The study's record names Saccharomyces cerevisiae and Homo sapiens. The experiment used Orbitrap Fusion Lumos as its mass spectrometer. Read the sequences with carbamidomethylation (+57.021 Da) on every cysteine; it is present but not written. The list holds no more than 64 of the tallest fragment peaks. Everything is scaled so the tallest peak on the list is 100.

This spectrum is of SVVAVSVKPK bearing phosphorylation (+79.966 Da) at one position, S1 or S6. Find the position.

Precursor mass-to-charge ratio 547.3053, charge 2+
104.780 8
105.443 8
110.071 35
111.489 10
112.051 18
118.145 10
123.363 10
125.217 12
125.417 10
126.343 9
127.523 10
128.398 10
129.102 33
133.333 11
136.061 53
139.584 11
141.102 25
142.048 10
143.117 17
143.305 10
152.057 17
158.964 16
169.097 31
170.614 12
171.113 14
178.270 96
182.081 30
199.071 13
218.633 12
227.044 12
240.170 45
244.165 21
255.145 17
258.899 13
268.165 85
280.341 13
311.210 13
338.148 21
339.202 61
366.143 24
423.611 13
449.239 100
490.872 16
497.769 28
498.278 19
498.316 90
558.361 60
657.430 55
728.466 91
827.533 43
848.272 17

y5 at 558.361, y6 at 657.430 and y7 at 728.466 will fit S1 but will not fit S6. S1 is the modified position, so the peptide reads S[Phospho]VVAVSVKPK.

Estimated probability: 0.99
Fragment assignments: y1-H2O (129.10) | internal VA-CO (143.12) | b2-H3PO4 (169.10) | internal VA (171.11) | y2 (244.17) | b3-H3PO4 (268.17) | a3 (338.15) | b4-H3PO4 (339.20) | b3 (366.14) | prec-H3PO4++ (498.32) | y5 (558.36) | y6 (657.43) | y7 (728.47) | y8 (827.53)